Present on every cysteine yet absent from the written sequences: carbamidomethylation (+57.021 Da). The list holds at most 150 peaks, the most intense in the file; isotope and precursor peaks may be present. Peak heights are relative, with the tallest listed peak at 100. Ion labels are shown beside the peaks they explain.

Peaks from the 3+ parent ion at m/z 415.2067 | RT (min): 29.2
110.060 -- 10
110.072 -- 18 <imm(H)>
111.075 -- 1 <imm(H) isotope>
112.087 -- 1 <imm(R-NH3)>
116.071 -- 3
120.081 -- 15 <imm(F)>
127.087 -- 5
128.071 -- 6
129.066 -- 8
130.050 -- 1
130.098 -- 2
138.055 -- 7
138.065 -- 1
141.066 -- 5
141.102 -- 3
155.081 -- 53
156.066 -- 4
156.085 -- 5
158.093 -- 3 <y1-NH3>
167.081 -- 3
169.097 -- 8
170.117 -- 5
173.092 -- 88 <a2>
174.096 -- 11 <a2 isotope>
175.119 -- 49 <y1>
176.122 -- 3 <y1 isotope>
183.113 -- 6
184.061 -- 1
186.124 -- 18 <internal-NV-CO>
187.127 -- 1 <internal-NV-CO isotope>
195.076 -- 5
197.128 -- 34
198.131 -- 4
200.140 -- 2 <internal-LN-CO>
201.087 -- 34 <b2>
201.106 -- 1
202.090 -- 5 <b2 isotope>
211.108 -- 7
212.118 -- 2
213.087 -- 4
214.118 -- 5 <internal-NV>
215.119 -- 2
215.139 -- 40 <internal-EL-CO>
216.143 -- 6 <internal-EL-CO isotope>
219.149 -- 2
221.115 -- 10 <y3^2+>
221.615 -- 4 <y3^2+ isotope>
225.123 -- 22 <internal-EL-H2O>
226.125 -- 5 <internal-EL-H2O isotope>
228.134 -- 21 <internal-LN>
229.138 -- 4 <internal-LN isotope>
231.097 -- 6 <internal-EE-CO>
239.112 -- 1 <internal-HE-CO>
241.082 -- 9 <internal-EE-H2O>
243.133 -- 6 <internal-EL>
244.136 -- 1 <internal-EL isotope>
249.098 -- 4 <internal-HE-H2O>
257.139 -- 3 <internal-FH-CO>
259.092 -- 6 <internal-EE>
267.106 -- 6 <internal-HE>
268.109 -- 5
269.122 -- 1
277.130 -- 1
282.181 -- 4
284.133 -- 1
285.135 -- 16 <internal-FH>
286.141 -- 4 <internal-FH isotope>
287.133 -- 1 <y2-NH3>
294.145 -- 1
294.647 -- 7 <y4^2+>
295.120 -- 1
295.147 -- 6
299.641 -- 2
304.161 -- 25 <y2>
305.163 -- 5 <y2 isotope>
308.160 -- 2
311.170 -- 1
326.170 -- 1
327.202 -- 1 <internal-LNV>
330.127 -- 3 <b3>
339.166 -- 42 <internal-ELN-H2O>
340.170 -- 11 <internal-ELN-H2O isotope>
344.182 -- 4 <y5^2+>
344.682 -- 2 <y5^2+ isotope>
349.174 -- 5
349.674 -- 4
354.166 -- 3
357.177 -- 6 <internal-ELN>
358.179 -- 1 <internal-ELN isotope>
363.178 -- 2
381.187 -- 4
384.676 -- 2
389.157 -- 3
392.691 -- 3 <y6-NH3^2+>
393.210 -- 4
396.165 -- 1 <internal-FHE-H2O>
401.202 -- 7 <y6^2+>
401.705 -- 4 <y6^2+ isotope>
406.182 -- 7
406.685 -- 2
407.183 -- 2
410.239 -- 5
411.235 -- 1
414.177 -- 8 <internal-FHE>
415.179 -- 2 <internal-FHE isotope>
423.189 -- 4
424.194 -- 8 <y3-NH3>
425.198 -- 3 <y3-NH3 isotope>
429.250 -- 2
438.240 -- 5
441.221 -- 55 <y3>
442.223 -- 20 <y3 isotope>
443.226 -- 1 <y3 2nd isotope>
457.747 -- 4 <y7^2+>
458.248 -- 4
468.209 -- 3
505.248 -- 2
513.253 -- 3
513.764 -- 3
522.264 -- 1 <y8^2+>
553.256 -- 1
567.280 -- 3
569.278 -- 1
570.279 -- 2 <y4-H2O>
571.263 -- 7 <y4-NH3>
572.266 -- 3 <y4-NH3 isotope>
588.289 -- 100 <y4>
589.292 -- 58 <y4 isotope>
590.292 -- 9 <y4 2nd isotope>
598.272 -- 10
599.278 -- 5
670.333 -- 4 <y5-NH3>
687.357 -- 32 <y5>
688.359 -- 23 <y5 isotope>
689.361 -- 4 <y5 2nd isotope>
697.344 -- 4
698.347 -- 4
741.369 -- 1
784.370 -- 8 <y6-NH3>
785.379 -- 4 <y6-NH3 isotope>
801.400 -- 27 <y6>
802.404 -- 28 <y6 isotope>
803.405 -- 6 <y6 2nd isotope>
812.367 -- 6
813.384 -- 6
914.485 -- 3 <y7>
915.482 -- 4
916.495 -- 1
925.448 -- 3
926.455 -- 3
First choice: AEELNVFHER, probability 99%
Calculated mass: 1242.5993 Da
Error: -0.8 ppm
Cleavages seen: 8 of 9
Source protein: Guanine deaminase (GDA, Q9Y2T3)
Protein positions: 285-294
Observed mass: 1242.598 Da
Stretches of unproven order: A1-E2

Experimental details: The sample was taken from Homo sapiens. The method of fragmentation was HCD.